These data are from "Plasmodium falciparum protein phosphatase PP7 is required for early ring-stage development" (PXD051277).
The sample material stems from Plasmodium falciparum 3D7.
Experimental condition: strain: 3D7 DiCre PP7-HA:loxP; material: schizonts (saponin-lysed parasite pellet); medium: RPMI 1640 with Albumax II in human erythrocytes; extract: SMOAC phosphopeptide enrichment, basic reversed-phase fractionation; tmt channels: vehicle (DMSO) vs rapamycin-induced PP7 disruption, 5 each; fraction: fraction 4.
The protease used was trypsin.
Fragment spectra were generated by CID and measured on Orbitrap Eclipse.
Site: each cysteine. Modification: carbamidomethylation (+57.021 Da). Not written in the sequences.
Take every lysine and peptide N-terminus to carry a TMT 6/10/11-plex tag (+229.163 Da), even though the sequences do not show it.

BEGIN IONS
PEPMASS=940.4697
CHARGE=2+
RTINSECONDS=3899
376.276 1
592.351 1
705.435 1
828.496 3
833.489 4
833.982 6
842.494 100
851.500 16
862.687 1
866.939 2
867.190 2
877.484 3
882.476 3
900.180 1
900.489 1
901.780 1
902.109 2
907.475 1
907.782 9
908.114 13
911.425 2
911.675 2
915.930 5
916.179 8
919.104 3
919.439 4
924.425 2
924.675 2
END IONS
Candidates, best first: {"NLS[+79.9663]RS[+79.9663]VEISEK": "strong"}
Calculated monoisotopic mass: 1878.9259 Da; Bond coverage: 3 of 10
Peak assignments: y3 at 592.35; y1 at 376.28; y4 at 705.44